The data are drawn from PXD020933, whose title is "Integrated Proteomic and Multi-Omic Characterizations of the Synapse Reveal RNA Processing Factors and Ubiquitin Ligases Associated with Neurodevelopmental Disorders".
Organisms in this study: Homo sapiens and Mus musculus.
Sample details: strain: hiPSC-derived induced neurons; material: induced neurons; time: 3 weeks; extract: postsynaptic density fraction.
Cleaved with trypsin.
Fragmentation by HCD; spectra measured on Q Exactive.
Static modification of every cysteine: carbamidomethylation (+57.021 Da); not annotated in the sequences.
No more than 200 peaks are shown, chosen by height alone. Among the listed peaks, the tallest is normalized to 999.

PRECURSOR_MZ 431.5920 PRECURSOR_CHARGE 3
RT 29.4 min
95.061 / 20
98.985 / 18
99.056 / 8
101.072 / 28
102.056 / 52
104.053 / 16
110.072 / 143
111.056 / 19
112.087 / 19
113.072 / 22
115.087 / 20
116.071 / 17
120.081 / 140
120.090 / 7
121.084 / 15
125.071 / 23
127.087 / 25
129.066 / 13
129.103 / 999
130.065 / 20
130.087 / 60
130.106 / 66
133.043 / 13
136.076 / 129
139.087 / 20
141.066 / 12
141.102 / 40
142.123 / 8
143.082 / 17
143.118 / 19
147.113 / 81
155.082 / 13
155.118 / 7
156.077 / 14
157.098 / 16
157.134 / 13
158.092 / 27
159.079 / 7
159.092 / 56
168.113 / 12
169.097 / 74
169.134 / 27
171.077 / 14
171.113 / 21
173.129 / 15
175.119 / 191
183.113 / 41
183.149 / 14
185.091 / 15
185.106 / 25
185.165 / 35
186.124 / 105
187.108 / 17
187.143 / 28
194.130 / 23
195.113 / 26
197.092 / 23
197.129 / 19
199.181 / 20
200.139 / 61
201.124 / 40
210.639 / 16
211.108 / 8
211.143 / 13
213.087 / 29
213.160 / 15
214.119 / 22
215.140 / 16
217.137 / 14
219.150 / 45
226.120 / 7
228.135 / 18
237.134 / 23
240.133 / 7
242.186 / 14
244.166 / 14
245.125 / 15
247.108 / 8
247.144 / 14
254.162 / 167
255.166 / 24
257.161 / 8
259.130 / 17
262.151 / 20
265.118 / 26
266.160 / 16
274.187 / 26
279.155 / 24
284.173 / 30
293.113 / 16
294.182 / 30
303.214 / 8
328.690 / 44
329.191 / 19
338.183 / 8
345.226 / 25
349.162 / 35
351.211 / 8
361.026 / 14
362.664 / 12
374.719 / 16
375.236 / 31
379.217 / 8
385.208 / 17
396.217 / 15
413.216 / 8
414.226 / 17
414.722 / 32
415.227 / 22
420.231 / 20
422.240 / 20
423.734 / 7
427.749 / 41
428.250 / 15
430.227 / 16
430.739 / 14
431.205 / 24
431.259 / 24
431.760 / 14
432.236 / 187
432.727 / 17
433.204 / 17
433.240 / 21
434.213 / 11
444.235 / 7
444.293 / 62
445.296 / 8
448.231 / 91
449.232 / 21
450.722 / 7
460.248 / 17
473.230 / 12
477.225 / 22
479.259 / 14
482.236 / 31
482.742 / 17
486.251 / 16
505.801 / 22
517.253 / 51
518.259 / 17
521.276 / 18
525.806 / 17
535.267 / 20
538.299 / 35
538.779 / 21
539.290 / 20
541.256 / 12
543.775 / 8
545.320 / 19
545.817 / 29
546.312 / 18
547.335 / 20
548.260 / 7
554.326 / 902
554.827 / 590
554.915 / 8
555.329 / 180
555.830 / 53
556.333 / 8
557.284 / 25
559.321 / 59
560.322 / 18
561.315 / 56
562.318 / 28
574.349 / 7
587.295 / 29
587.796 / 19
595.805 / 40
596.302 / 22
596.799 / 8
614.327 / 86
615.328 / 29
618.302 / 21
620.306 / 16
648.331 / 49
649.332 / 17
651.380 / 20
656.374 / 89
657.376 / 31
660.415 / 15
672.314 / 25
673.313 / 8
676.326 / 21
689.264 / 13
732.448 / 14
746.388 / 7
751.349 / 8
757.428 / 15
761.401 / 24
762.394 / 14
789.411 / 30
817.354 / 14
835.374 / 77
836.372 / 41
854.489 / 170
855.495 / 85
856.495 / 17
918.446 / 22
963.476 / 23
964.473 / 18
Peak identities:
| m/z | ion |
|---|---|
| 175.12 | y1 +R |
| 262.15 | y2 +S |
| 448.23 | y3 +W |
| 561.32 | y4 +L |
| 854.49 | y7 +PPV |
| 427.75 | y7(2+) |
| 505.80 | y8(2+) +R |
| 554.33 | y9(2+) +P |
| 186.12 | b2 +GK |
| 732.45 | b7 |
| 158.09 | y1-NH3 |
| 245.13 | y2-NH3 |
| 545.32 | y9-H2O(2+) |
| 545.82 | y9-NH3(2+) |
| 168.11 | b2-H2O |
| 169.10 | b2-NH3 |
| 294.18 | PPV internal |
| 547.34 | PRPPV internal |
| 112.09 | R-NH3 immonium |
| 159.09 | W immonium |
| 428.25 | y7(2+) isotope |
| 449.23 | y3 isotope |
| 554.83 | y9(2+) isotope |
| 555.33 | y9(2+) 2nd isotope |
| 555.83 | y9(2+) 3rd isotope |
| 562.32 | y4 isotope |
| 855.50 | y7 isotope |
| 856.50 | y7 2nd isotope |
Top hit: GKPRPPVLWSR
ID confidence: 99%
PTMs: none | Monoisotopic mass: 1291.7513 Da | Share of listed intensity explained: 35% | Backbone bonds with an ion: 7 of 10
Further peaks fit a co-eluting peptide: VNLKYDSWHK, 3+, precursor 430.56. Ions: y1 147.11, b2 214.12, y2 284.17, y4 557.28, y5 672.31, y6 835.37, y7 963.48